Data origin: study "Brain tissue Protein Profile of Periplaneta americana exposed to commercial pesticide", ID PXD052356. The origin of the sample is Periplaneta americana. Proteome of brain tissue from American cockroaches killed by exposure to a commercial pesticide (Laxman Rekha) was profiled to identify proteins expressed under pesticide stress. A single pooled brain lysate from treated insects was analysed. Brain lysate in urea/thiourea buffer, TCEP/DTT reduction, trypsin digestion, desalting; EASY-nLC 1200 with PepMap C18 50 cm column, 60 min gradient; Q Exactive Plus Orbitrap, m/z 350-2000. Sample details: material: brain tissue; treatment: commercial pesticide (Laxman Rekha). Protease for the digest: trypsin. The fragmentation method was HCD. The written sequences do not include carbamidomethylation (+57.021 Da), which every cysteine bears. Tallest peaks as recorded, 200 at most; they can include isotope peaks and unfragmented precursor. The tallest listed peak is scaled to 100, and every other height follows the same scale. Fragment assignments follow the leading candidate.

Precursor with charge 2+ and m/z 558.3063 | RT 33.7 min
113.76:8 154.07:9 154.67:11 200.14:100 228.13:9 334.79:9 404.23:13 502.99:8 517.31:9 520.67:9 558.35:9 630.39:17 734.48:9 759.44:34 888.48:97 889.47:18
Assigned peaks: a2 (200.14), b2 (228.13), y4 (404.23), y5 (517.31), y6 (630.39), y7 (759.44), y8 (888.48), y8+i (889.47)
Likeliest peptide: NIEELITAGR
Match probability: 99%
Alternative assignments: -
Modifications: none; Elemental formula: C47H82N14O17; Matched intensity: 80%; Cleavages seen: 5 of 9; Protein: Large ribosomal subunit protein P2 (A0A2P0XJ02); Neutral mass: 1114.598 Da; Residues the ladder does not order: N1-I2, T7-R10